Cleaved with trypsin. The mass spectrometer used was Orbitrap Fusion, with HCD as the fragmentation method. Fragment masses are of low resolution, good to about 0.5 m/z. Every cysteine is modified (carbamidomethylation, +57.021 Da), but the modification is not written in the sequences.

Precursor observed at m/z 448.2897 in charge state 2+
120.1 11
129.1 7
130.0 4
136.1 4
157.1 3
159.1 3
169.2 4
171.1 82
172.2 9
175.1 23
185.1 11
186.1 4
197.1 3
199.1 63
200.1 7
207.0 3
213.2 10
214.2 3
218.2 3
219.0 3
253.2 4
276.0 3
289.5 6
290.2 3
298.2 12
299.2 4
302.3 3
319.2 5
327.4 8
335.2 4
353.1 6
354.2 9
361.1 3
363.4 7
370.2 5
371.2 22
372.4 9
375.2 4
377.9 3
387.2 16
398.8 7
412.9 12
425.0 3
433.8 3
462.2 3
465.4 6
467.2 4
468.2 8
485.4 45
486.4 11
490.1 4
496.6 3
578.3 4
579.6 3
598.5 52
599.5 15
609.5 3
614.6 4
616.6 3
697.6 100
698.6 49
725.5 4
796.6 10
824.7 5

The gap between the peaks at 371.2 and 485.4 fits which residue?
Subtraction gives 114.2, which matches the residue mass of asparagine (N) (114.0).

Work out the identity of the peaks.
a2	171.1
y1	175.1
b2	199.1
b3	298.2
y3-NH3	354.2
y3	371.2
y4	485.4
y4+i	486.4
y5	598.5
y5+i	599.5
y6	697.6
y6+i	698.6
y7	796.6

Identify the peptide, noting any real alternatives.
1. VVVLNPVR (99%)

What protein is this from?
Fdh4A (fdh4A, A9QH35), residues 242 to 249 (shared; other genes: 2).

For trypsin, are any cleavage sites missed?
None were missed.

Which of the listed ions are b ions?
b2 and b3.